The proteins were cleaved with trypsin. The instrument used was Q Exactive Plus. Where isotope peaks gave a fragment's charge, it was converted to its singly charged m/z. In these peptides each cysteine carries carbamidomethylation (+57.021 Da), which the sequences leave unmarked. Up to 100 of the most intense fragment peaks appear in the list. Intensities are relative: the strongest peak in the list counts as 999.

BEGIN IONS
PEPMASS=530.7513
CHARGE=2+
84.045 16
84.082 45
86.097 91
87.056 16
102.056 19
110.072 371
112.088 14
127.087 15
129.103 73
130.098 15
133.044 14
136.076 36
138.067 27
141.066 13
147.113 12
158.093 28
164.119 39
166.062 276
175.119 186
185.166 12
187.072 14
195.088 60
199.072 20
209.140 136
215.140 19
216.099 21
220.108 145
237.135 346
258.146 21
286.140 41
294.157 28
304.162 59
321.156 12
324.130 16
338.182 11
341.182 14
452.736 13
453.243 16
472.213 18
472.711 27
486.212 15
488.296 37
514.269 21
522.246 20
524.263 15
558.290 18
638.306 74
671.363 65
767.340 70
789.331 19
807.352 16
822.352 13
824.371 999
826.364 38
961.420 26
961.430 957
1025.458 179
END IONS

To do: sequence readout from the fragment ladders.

The precursor ion (m/z 530.7513, charge 2+) has a neutral mass of 1059.488 Da.

y-ion ladder, read starting at the C-terminus, from H2O plus a proton (19.018):
y1 175.119: +156.101 = R
y2 338.182: +163.063 = Y
y3 524.263: +186.081 = W
y4 638.306: +114.043 = N
y? 824.371: +186.065 = perhaps W, or A + D, or E + G (order unknown)
y? 961.430: +137.059 = H
From the last y ion to the whole peptide (MH+): 99.07 = V

Take a proton (1.007) as the start and read the b series from the N-terminus:
b2 237.135: +236.128 = perhaps H + V (order unknown)
b3 294.157: +57.022 = G

Between the cleavages of b 294.157 and y 638.306, by the precursor mass: 129.04 = E

The spectrum matches VHGENWYR, whose calculated mass is 1059.489 Da.

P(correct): 99%
Peak labels: 84.045 -> Imm-E-H2O | 87.056 -> Imm-N | 102.056 -> Imm-E | 110.072 -> Imm-H | 112.088 -> Imm-R-NH3 | 136.076 -> Imm-Y | 158.093 -> y1-NH3 | 175.119 -> y1 | 187.072 -> int. GE | 195.088 -> int. HG | 209.140 -> a2 | 237.135 -> b2 | 294.157 -> b3 | 321.156 -> y2-NH3 | 324.130 -> int. HGE | 338.182 -> y2 | 472.213 -> y7-H2O^2+ | 524.263 -> y3 | 638.306 -> y4 | 824.371 -> y6 | 961.430 -> y7